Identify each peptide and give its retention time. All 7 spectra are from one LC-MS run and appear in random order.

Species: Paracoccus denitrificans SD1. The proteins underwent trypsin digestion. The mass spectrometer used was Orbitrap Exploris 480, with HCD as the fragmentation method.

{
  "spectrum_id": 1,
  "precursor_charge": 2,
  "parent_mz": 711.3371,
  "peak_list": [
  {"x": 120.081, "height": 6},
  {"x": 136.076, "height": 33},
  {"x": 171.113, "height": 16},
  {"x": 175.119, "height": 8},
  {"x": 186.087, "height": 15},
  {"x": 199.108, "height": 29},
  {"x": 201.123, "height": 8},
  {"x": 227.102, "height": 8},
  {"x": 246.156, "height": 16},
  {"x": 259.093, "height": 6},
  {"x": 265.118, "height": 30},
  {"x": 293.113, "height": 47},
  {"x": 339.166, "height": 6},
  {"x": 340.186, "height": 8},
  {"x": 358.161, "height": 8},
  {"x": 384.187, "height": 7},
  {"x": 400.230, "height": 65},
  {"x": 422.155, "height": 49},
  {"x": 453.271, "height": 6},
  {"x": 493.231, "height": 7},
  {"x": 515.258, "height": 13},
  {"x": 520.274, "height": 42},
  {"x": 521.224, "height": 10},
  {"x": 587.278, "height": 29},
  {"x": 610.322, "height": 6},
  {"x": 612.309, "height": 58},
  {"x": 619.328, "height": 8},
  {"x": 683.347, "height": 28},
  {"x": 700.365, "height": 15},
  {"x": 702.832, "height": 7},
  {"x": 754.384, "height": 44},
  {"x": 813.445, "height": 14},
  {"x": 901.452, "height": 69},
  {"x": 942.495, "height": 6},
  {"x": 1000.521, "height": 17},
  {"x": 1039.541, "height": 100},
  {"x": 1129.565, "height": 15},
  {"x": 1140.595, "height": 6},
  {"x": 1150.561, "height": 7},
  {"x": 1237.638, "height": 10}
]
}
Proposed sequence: YEEVFAAPN(+0.98)GPAR 0.99
What each peak is:
imm F 120.081
imm Y 136.076
y1 175.119
y2 246.156
int EE 259.093
a2 265.118
b2 293.113
int EEV 358.161
y4 400.230
b3 422.155
a4 493.231
y5 515.258
b4 521.224
y6 612.309
y7 683.347
precursor-NH3++ 702.832
y8 754.384
y9 901.452
y10 1000.521
y11 1129.565
tR = 43.4 min

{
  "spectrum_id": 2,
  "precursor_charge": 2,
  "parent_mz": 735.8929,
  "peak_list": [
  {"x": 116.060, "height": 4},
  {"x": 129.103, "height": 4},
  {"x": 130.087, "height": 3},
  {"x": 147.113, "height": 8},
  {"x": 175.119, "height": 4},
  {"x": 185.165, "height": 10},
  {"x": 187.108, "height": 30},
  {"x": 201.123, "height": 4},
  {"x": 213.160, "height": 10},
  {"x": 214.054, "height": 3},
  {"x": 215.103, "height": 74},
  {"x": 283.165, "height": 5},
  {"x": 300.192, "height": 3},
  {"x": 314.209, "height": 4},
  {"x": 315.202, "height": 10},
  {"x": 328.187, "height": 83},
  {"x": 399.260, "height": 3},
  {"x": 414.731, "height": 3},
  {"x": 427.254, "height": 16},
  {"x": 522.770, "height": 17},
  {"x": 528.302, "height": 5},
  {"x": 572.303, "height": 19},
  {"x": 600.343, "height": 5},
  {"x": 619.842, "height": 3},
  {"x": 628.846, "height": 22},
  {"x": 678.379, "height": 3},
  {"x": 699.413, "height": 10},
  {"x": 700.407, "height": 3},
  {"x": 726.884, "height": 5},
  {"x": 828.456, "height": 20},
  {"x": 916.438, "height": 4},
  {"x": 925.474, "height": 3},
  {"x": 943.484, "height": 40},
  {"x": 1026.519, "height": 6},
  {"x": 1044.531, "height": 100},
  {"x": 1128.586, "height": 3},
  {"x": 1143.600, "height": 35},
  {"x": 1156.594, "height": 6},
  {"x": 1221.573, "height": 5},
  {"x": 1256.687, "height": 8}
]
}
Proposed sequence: DVLVTN(+0.98)EVREPAK 0.99
What each peak is:
y1-H2O 129.103
y1-NH3 130.087
y1 147.113
int VL-CO 185.165
a2 187.108
y2-NH3 201.123
int VL 213.160
b2 215.103
a3 300.192
int LVT 314.209
y3 315.202
b3 328.187
a4 399.260
y7++ 414.731
b4 427.254
y9++ 522.770
b5 528.302
y10++ 572.303
y5 600.343
y11-H2O++ 619.842
y11++ 628.846
y12++ 678.379
y6 699.413
precursor-H2O++ 726.884
y7 828.456
y8-H2O 925.474
y8 943.484
y9-H2O 1026.519
y9 1044.531
a10 1128.586
y10 1143.600
b10 1156.594
y11 1256.687
tR = 29.7 min

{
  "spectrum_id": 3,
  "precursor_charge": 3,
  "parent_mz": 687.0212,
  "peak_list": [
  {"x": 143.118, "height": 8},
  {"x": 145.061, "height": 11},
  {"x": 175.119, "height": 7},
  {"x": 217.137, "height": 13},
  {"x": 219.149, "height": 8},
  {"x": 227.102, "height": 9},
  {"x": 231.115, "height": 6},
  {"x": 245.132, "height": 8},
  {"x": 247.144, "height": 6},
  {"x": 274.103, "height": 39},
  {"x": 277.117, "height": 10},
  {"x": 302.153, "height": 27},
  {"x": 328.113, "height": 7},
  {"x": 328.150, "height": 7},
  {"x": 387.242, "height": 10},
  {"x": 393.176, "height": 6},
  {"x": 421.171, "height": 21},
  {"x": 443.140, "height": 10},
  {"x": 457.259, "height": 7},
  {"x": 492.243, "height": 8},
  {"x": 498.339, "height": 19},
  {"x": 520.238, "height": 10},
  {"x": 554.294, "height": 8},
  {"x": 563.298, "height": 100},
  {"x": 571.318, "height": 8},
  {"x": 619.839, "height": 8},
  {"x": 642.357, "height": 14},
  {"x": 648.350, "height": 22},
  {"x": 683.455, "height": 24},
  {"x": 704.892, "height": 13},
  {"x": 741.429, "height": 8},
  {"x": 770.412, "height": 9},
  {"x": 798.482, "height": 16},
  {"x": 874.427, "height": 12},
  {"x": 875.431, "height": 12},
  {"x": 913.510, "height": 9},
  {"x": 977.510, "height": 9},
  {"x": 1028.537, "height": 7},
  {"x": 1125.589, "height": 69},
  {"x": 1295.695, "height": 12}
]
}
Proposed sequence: SGEFVMIGLPDDN(+0.98)GKPILR 0.99
What each peak is:
b2 145.061
y1 175.119
int MI-CO 217.137
int FV-CO 219.149
int VM 231.115
int MI 245.132
int FV 247.144
b3 274.103
int EF 277.117
int MIG 302.153
int PDD 328.113
a4 393.176
b4 421.171
int PDDN(+0.98) 443.140
y8++ 457.259
a5 492.243
y4 498.339
b5 520.238
y10-H2O++ 554.294
y10++ 563.298
y11++ 619.839
y12++ 648.350
y6 683.455
y13++ 704.892
y14++ 770.412
y7 798.482
y8 913.510
y18-H2O++ 977.510
y9 1028.537
y10 1125.589
y12 1295.695
tR = 81.0 min

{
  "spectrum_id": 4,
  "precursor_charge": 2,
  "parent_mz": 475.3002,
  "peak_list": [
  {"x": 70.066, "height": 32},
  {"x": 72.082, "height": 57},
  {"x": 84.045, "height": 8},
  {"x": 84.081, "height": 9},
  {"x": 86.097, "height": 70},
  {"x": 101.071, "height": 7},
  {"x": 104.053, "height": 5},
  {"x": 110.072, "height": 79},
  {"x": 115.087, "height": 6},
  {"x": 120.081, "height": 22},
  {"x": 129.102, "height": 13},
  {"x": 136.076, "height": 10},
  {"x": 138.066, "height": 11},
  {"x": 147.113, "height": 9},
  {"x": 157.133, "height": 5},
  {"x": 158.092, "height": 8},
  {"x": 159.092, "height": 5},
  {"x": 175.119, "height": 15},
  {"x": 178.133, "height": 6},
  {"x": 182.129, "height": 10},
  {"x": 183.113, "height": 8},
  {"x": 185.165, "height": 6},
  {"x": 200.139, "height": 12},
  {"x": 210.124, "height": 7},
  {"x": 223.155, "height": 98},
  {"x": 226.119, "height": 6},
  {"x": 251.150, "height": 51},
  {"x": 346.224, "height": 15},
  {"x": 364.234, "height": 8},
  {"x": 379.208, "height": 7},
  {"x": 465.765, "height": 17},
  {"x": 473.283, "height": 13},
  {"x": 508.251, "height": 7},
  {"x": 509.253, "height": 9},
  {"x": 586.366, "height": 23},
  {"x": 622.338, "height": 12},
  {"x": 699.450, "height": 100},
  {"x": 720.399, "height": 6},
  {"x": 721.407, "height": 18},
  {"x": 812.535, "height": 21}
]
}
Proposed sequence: HILIAIGGR 0.99
What each peak is:
imm L/I 86.097
imm H 110.072
y1-NH3 158.092
y1 175.119
a2 223.155
b2 251.150
b3-H2O 346.224
b3 364.234
y5 473.283
y6 586.366
y7 699.450
y8 812.535
tR = 45.0 min

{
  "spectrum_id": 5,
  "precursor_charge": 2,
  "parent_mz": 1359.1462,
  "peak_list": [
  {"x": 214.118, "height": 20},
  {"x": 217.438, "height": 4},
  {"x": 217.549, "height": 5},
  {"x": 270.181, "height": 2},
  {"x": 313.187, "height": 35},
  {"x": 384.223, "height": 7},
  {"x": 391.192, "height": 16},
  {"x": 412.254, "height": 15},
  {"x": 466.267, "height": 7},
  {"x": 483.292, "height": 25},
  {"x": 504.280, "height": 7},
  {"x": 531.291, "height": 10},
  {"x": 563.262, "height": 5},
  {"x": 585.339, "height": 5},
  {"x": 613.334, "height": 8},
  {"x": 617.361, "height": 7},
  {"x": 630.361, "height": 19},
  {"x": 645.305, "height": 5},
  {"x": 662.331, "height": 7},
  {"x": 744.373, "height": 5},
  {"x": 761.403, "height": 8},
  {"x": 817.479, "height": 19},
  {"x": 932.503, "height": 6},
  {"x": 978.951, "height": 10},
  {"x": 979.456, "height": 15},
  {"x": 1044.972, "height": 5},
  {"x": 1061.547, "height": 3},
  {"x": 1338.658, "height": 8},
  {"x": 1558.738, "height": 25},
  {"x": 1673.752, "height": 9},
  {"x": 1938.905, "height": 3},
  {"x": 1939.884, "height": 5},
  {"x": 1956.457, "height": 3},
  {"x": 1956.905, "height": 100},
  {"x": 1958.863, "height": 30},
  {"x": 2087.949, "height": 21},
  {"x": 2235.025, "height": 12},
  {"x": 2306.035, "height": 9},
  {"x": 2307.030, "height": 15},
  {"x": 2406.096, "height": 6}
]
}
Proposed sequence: NVVVAFMPWN(+0.98)GYNYEDSILISER 0.99
What each peak is:
b2 214.118
int VVA 270.181
b3 313.187
y3 391.192
b4 412.254
b5-NH3 466.267
b5 483.292
y4 504.280
b6-NH3 613.334
y5 617.361
b6 630.361
b7-NH3 744.373
b7 761.403
y7 817.479
y8 932.503
y16++ 978.951
y16++ isotope 979.456
y9 1061.547
y11 1338.658
y13 1558.738
y14 1673.752
y16-H2O 1938.905
y16-NH3 1939.884
y16 1956.905
y17 2087.949
y18 2235.025
y19 2306.035
y19 isotope 2307.030
tR = 105.9 min

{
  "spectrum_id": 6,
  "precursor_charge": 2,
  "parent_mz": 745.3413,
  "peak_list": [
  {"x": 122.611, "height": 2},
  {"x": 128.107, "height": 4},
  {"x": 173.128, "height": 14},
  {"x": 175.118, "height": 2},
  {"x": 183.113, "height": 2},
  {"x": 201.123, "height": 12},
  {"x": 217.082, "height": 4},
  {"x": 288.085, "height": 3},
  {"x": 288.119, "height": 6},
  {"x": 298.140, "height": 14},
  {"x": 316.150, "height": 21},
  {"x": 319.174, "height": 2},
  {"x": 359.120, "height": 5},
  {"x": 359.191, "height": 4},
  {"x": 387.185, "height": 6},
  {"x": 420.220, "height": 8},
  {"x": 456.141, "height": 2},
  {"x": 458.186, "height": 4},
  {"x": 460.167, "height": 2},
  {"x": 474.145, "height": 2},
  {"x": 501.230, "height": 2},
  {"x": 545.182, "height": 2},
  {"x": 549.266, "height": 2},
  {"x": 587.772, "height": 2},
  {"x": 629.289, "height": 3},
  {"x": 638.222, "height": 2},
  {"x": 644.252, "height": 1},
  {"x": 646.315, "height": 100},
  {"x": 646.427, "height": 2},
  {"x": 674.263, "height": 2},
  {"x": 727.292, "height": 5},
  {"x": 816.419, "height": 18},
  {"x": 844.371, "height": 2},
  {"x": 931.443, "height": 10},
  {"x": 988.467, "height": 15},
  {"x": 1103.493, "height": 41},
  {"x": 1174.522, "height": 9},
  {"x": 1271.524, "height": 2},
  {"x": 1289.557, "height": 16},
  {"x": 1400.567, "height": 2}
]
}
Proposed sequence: VTDAN(+0.98)GDAVPETGSR 0.99
What each peak is:
a2 173.128
y1 175.118
b2-H2O 183.113
b2 201.123
int TD 217.082
int TDA 288.119
b3-H2O 298.140
b3 316.150
y3 319.174
int DAN(+0.98)G 359.120
a4 359.191
b4 387.185
y4 420.220
y5 549.266
y12++ 587.772
y6-NH3 629.289
y6 646.315
b7 674.263
b8-H2O 727.292
y8 816.419
b9 844.371
y9 931.443
y10 988.467
y11 1103.493
y12 1174.522
y13 1289.557
tR = 16.4 min

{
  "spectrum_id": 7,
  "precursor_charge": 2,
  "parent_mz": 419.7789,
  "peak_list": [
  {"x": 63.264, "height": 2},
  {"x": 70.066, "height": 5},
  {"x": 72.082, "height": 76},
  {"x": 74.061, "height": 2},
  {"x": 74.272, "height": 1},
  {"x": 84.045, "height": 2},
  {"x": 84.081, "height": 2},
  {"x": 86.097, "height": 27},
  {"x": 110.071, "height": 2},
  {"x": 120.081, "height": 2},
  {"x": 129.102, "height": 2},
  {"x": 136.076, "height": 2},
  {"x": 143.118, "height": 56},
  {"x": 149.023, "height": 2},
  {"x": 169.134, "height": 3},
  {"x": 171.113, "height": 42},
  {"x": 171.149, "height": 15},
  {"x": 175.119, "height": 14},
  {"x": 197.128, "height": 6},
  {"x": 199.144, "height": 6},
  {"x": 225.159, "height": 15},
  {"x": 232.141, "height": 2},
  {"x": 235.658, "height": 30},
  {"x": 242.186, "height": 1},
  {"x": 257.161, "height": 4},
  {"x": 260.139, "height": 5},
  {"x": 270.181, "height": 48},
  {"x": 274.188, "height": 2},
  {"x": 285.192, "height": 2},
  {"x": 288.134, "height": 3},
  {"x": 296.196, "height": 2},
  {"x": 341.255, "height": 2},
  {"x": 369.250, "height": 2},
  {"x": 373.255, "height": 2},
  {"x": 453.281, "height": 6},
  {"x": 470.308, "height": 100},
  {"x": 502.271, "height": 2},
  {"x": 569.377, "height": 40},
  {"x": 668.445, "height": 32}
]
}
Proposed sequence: GLVVPVVR 0.99
What each peak is:
imm P 70.066
imm V 72.082
imm L/I 86.097
a2 143.118
int VP-CO 169.134
b2 171.113
int VV-CO 171.149
y1 175.119
int VP 197.128
int VV 199.144
y4++ 235.658
a3 242.186
y2-NH3 257.161
b3 270.181
y2 274.188
y5++ 285.192
int VVP 296.196
a4 341.255
b4 369.250
y3 373.255
y4-NH3 453.281
y4 470.308
y5 569.377
y6 668.445
tR = 51.5 min